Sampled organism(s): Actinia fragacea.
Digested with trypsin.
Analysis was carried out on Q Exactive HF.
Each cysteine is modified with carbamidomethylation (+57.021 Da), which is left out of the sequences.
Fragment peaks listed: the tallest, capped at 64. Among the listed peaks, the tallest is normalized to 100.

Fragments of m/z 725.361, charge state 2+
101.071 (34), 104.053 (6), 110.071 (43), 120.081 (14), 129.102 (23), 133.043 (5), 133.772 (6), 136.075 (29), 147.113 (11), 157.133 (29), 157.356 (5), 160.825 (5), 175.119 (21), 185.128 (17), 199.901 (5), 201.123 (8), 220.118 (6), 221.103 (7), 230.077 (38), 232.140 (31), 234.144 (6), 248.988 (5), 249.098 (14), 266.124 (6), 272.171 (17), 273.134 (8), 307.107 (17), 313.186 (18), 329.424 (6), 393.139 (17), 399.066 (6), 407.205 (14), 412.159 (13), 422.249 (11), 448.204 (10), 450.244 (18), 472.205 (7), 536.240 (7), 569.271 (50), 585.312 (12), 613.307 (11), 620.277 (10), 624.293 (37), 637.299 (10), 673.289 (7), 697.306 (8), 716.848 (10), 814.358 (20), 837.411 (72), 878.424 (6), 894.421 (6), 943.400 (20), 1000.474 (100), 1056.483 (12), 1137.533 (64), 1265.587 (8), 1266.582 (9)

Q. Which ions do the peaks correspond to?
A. y1 +R 175.119; y3 +MT 407.205; y5 +TE 637.299; y7 +IS 837.411; y8 +Y 1000.474; y9 +H 1137.533; y9++ 569.271; y10 +Q 1265.587; b2 +AI 185.128; b3 +Q 313.186; b4 +H 450.244; b5 +Y 613.307; y10-H2O++ 624.293; a2 157.133; a4 422.249; a5 585.312; prec-NH3++ 716.848; int(IS) 201.123; int(QH) 266.124; immonium Q 101.071; immonium M 104.053; immonium H 110.071; immonium Y 136.075; y10 isotope 1266.582

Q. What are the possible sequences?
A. AIQHYISTEMTR [99%]

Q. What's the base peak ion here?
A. m/z 1000.474 corresponds to y8, i.e. the last 8 residues (YISTEMTR), charge 1+.

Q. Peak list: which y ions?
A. y1, y3, y5, y7, y8, y9 and y10.

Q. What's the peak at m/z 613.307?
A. m/z 613.307 is assigned as b5, that is, the first 5 residues (AIQHY), charge 1+.

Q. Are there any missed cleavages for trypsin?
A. No, none.